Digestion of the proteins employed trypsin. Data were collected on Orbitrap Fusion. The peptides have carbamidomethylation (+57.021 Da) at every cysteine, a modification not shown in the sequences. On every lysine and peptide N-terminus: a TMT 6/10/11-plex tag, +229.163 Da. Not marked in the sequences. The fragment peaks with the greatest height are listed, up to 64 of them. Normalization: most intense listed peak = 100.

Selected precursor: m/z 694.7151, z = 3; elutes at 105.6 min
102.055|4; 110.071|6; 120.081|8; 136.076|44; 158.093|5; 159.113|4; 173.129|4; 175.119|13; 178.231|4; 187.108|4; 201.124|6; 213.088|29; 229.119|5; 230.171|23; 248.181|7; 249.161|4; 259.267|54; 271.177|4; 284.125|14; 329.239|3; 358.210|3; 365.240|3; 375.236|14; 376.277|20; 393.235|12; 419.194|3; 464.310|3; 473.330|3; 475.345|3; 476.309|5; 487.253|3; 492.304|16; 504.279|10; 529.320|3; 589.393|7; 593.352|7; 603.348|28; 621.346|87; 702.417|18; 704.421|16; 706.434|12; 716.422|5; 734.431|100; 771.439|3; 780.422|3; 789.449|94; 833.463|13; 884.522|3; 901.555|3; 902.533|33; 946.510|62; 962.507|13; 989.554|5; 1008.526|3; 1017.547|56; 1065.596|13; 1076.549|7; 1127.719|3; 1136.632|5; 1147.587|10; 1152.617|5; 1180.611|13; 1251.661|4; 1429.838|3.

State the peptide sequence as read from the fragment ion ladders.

The neutral mass calculated from the precursor m/z 694.7151 and charge 3+ is 2081.123 Da.

Series: y; read from: C-terminus; start: water plus a proton (19.018):
y1 175.119: +156.101 = R
y3 375.236: +200.117 = tentatively L/I + S, or T + V, order unknown
y4 504.279: +129.043 = E
y5 603.348: +99.069 = V
y6 702.417: +99.069 = V
y7 789.449: +87.032 = S
y8 902.533: +113.084 = L/I
y9 1065.596: +163.063 = Y
y10 1136.632: +71.036 = A
y11 1251.661: +115.029 = D
The whole peptide (MH+) lies 830.47 above the last y ion, matching a gap, left open

b ions in order from the N-terminus, measured from a proton (1.007):
b1 393.235: +392.228 = Y with the terminal +229.16
b2 492.304: +99.069 = V
b3 621.346: +129.042 = E
b4 734.431: +113.085 = L/I
b6 946.510: +212.079 = tentatively D + P, order unknown
b7 1017.547: +71.037 = A
b8 1180.611: +163.064 = Y

The complement of y 1251.661 lies 97.05 from b 734.431: P

Together the steps give YVELPDAYLSVVE{200.117}R, with each open stretch written as its mass. Read L as L or I.

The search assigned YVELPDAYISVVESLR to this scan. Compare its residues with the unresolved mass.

200.117 = SL (calculated 200.116)
The peptide's calculated mass is 2081.125 Da.

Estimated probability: 99%
Ions assigned:
ion	m/z
y1	175.119
y3	375.236
y4	504.279
y5	603.348
y6	702.417
y7	789.449
y8	902.533
y9	1065.596
y10	1136.632
y11	1251.661
b1	393.235
b2	492.304
b3	621.346
b4	734.431
b6	946.510
b7	1017.547
b8	1180.611
y1-NH3	158.093
y2-NH3	271.177
y3-NH3	358.210
y4-NH3	487.253
y7-H2O	771.439
y8-H2O	884.522
b4-H2O	716.422
a1	365.240
a2	464.310
a3	593.352
a4	706.434
a7	989.554
a8	1152.617
SV-CO internal	159.113
IS-CO internal	173.129
SV internal	187.108
IS internal	201.124
PD internal	213.088
VE internal	229.119
PDA internal	284.125
immonium E	102.055
immonium Y	136.076
intact tag	230.171